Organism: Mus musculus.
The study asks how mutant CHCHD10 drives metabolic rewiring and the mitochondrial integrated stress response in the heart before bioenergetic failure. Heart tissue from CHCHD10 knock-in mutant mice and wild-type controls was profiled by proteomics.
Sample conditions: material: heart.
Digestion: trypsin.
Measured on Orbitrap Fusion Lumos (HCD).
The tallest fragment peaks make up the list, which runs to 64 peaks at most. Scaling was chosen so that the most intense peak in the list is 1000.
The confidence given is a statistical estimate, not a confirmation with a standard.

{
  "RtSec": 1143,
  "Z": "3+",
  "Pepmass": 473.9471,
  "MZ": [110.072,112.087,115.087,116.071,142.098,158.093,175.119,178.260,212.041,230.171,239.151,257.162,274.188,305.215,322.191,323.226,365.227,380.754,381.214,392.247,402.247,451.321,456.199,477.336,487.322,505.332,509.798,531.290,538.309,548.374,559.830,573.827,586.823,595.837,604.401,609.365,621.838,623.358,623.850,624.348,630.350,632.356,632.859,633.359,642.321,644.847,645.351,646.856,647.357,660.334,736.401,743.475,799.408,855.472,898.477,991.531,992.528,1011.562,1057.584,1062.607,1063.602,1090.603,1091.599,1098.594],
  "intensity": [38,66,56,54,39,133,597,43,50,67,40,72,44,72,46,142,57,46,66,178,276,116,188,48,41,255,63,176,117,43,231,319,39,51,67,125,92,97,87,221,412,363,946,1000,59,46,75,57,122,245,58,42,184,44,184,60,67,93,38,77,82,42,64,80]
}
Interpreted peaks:
ion	m/z
imm R-NH3	112.09
y1-NH3	158.09
y1	175.12
y2-NH3	257.16
y2	274.19
cleaved tag	305.22
b4^2+	380.75
b1	392.25
y4	402.25
a2	477.34
b2-H2O	487.32
b2	505.33
b6^2+	509.80
y5	531.29
b7^2+	538.31
b8^2+	573.83
b3	604.40
b9^2+	623.36
y6-H2O	642.32
y6	660.33
b4-NH3	743.48
y7-NH3	799.41
y8-NH3	898.48
y9-NH3	1011.56
Top hit: (+304.21)-SIVREEGAVR
P(correct): 99%
Molecular formula: C54[13C]7H107N17[15N]2O19 | Monoisotopic mass: 1418.8166 Da | Protein: Mitochondrial coenzyme A transporter SLC25A42 (Slc25a42, Q8R0Y8) | Residues: 273-282 | Residues whose order the peaks leave open: none